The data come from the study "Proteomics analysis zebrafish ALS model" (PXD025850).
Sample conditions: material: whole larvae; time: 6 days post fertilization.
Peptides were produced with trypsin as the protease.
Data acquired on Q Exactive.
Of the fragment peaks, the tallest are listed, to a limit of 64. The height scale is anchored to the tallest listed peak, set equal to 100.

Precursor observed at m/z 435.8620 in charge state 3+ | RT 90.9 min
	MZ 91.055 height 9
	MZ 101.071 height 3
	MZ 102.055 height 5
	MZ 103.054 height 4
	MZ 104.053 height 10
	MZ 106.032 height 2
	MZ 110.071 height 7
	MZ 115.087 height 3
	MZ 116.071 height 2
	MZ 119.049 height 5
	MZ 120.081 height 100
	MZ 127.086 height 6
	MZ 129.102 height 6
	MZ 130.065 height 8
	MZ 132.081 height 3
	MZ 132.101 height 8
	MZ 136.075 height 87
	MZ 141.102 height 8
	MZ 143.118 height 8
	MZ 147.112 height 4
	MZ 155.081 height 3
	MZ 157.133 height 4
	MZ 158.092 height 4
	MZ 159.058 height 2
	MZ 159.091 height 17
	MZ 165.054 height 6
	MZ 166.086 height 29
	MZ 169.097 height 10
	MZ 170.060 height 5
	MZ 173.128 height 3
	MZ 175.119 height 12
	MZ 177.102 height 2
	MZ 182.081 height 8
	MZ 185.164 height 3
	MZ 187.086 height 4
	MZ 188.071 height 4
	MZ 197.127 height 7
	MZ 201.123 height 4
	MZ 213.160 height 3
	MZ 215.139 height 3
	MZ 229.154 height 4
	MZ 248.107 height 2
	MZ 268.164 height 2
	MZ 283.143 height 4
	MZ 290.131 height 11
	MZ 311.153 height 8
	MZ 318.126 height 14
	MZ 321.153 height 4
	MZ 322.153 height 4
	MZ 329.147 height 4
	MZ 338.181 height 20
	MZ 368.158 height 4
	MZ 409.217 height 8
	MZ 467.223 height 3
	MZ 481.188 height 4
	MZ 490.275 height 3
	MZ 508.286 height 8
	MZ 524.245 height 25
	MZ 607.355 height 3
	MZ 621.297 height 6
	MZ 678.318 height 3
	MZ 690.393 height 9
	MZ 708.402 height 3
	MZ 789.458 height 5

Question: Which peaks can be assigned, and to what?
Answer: 175.119 (y1); 338.181 (y2); 467.223 (y3); 524.245 (y4); 621.297 (y5); 311.153 (y5++); 678.318 (y6); 318.126 (b2); 481.188 (b3); 158.092 (y1-NH3); 321.153 (y2-NH3); 290.131 (a2); 127.086 (internal GP-CO); 155.081 (internal GP); 368.158 (internal YFG); 102.055 (Imm-E); 104.053 (Imm-M); 120.081 (Imm-F); 136.075 (Imm-Y); 159.091 (Imm-W)

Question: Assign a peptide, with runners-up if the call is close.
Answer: MWYFGPGEYR (99%)

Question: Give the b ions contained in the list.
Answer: b2 and b3.

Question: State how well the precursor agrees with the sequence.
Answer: From the calculated m/z, 435.8622, an error of -0.5 ppm follows.

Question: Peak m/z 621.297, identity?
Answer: m/z 621.297 corresponds to y5, i.e. the last 5 residues (PGEYR), charge 1+.

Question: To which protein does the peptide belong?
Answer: Crystallin, gamma M2d16 isoform X1 (crygm2d16, A0AB32TY76), residues 154 to 163; it is shared, with other genes numbering 5.